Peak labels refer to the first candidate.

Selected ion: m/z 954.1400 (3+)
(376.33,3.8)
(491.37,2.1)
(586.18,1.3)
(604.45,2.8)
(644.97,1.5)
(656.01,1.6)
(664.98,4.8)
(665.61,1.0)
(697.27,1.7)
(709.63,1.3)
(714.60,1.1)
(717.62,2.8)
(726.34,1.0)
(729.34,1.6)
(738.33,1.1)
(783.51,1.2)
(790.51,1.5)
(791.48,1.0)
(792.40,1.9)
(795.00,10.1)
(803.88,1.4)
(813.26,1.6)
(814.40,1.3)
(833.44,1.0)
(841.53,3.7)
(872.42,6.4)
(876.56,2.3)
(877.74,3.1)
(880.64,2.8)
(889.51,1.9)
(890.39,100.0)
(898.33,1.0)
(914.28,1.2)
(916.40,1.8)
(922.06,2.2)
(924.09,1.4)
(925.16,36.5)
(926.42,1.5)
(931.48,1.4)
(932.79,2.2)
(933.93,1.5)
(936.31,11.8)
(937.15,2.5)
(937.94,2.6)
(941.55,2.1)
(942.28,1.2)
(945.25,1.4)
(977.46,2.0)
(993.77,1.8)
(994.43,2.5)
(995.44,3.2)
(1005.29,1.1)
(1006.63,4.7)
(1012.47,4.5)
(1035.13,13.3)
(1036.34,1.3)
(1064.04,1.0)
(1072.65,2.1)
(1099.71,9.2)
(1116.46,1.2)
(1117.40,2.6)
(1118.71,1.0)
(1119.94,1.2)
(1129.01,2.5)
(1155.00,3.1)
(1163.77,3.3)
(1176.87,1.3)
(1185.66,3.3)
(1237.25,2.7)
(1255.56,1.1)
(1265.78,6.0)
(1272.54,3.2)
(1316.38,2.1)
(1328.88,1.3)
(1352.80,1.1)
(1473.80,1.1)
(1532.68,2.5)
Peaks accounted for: 376.33 [y1]; 491.37 [y2]; 604.45 [y3]; 664.98 [y9++]; 717.62 [y4]; 795.00 [y11++]; 876.56 [y12++]; 880.64 [y5]; 925.16 [y13++]; 994.43 [b9-H2O]; 995.44 [b9-NH3]; 1006.63 [y14++]; 1012.47 [b9]; 1035.13 [y15++]; 1072.65 [b18++]; 1099.71 [y16++]; 1129.01 [b19++]; 1163.77 [y17++]; 1185.66 [b20++]; 1237.25 [y18++]; 1265.78 [y19++]; 1272.54 [b11]; 1316.38 [y20++]; 1532.68 [b13]
Match: NDTGFQEGYPYPYPHTLYLLDK(+229.16) (confidence 99%)
Explained intensity: 40%
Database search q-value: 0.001
Organism: Homo sapiens
Neutral mass: 2859.398 Da
Stretches of unproven order: N1-D2, P12-Y13, P14-L17

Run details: The sample was taken from Homo sapiens. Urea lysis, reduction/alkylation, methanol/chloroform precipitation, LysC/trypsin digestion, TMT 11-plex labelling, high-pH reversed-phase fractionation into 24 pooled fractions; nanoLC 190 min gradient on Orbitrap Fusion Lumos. Conditions of this sample: run type: fraction series; strain: Jurkat; material: cells; health: T-cell acute lymphoblastic leukemia cell line; time: 4 hours; tmt channels: vehicle (DMSO) x3, ALV1 1 µM, ALV2 1 µM; fraction: 20. enzyme=trypsin. Measured on Orbitrap Fusion Lumos (CID). Fragment masses are of low resolution, good to about 0.5 m/z.